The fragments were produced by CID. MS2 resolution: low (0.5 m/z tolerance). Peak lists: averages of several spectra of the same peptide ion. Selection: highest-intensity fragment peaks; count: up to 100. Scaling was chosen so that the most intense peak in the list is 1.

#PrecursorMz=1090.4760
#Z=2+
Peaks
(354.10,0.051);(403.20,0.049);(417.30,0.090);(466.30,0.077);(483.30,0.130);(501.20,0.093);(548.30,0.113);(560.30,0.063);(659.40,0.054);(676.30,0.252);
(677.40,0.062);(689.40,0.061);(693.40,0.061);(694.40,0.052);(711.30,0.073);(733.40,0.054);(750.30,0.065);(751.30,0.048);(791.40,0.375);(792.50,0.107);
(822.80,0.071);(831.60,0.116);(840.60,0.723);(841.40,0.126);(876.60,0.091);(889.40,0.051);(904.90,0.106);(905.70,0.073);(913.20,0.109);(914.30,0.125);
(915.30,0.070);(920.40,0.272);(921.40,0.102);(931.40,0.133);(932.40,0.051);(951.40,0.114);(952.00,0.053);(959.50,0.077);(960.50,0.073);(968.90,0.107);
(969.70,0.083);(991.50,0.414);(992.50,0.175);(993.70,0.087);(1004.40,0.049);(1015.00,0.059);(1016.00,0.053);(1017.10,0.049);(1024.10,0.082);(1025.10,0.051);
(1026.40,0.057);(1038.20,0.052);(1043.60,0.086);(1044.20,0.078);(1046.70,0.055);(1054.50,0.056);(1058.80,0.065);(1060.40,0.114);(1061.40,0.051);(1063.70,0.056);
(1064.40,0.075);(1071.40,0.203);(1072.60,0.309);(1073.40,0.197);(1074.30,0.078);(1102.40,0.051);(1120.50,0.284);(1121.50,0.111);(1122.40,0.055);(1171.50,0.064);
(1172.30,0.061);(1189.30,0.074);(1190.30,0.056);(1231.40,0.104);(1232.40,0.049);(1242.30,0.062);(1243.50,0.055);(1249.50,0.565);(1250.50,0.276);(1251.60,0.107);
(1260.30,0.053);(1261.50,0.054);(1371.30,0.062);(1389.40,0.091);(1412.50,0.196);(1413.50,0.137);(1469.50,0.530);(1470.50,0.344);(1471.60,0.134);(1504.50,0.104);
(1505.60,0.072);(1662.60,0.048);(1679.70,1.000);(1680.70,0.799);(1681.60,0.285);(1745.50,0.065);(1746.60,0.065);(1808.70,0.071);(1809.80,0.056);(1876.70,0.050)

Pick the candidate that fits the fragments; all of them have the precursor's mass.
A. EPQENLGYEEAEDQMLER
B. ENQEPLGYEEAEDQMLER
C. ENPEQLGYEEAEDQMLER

Chosen: B (ENQEPLGYEEAEDQMLER).

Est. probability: 99%
Peak labels:
y3 417.30
y4 548.30
y5 676.30
y6 791.40
y7 920.40
y8 991.50
y9 1120.50
y10 1249.50
y11 1412.50
y12 1469.50
y14 1679.70
y14++ 840.60
y15 1808.70
y15++ 904.90
y16++ 968.90
b4 501.20
b6 711.30
b8 931.40
b9 1060.40
b13 1504.50
b16 1876.70
y9-H2O 1102.40
y14-H2O++ 831.60
b3-H2O 354.10
b4-H2O 483.30
b6-H2O 693.40
b7-H2O 750.30
b8-NH3 914.30
b10-H2O 1171.50
y5 13C 677.40
y6 13C 792.50
b8-NH3 13C 915.30
y7 13C 921.40
b8 13C 932.40
y8 13C 992.50
b9 13C 1061.40
y9 13C 1121.50
y10 13C 1250.50
y11 13C 1413.50
y12 13C 1470.50
b13 13C 1505.60
y14 13C 1680.70
y15 13C 1809.80